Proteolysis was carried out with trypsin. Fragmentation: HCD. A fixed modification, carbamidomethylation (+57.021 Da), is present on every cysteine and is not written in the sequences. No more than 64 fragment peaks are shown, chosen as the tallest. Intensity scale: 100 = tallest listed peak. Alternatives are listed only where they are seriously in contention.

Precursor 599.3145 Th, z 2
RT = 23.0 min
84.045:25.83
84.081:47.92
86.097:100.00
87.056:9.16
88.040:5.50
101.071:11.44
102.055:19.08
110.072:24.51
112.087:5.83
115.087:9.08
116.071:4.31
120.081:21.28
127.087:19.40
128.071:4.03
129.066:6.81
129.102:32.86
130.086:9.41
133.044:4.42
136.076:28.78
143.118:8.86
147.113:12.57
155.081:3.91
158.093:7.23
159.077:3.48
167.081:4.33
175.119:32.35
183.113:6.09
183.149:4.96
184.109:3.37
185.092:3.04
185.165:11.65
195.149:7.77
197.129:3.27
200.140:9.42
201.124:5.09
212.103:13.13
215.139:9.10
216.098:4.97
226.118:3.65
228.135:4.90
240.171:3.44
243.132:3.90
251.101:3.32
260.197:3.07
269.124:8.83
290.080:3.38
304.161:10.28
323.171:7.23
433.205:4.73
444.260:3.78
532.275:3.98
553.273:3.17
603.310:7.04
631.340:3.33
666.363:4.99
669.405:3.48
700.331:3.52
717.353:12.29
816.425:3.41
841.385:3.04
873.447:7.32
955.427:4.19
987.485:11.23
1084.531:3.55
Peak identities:
- 175.119: y1
- 304.161: y2
- 433.205: y3
- 603.310: y5
- 717.353: y6
- 816.425: y7
- 873.447: y8
- 987.485: y9
- 1084.531: y10
- 158.093: y1-NH3
- 700.331: y6-NH3
- 183.149: a2
- 269.124: internal PNG
- 84.045: immonium E-H2O
- 86.097: immonium L/I
- 87.056: immonium N
- 102.055: immonium E
- 112.087: immonium R-NH3
Likeliest peptide: IPNGVNGIEER [95%]
Molecular formula: C50H84N16O18
Precursor mass error: -0.4 ppm
Backbone bonds with an ion: 9 of 10
Precursor neutral mass: 1196.614 Da
Stretches of unproven order: G7-I8